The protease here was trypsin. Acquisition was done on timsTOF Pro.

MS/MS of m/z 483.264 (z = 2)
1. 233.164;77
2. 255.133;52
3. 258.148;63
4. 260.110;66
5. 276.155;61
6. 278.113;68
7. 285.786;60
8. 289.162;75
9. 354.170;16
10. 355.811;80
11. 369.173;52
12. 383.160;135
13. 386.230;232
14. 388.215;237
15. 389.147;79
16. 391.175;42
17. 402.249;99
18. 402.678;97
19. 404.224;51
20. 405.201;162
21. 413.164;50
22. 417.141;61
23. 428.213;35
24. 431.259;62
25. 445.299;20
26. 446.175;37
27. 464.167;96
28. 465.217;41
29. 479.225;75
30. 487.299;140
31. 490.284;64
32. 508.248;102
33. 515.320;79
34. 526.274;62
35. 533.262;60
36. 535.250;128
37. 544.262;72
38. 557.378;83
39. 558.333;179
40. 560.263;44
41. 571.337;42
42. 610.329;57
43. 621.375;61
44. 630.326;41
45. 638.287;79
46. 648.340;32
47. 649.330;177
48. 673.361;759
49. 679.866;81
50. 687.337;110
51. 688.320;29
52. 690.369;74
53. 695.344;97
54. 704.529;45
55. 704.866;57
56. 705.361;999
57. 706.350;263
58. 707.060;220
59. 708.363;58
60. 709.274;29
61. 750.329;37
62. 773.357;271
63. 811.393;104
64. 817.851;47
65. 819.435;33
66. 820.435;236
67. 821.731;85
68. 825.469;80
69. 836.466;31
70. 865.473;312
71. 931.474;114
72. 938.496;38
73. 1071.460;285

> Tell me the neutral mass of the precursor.
The expression (m/z − 1.00728) × 2 evaluates to 964.513 Da.

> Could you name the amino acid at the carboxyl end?
K, lysine.

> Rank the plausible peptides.
FLGIMQEK (prob. 90%)

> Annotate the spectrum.
a2 233.164
y2-H2O 258.148
y2 276.155
int. MQE 389.147
b4 431.259
y4 535.250
y5-H2O 630.326
y5 648.340
y6-H2O 687.337
y6-NH3 688.320
b6 690.369
y6 705.361

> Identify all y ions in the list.
y2, y4, y5 and y6.